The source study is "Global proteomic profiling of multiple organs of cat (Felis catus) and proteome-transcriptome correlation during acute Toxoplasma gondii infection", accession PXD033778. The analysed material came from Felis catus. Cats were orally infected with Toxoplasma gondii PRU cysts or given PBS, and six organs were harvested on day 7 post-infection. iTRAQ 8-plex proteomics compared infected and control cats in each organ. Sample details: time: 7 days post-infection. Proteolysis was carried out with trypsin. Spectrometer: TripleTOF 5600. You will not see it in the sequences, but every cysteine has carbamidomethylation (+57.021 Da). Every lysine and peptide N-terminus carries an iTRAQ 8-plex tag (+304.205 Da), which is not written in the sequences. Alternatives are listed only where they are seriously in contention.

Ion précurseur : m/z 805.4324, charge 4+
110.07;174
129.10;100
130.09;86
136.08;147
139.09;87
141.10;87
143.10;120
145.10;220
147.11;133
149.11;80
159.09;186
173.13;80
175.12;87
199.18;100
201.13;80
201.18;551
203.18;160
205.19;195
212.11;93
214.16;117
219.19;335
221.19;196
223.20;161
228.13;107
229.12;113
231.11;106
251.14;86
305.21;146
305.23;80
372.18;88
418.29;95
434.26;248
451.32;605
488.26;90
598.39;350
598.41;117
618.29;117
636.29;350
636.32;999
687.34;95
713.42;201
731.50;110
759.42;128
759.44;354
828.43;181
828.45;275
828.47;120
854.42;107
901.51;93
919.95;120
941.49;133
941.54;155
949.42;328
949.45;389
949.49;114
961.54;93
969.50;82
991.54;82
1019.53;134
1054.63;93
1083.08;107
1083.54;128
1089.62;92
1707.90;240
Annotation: 434.26 = b1; 451.32 = y1; 598.39 = y2; 618.29 = b3-H2O; 636.32 = b3; 713.42 = y3; 759.44 = internal DPNK; 828.45 = y4; 854.42 = b10++; 919.95 = b11++; 941.54 = y5; 949.45 = b6; 969.50 = b12++
Peptide: ESDPTDPNKDMVVQLIDDFK
Match probability: 99%
Chemical formula: C120[13C]21H228N33[15N]3O46S | Error: +1.9 ppm | Intensity explained: 36% | Cleavages seen: 11 of 19 | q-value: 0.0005 | Measured neutral mass: 3217.700 Da | Residues whose order the peaks leave open: S2-D3, P4-D6, P7-D10, V13-L15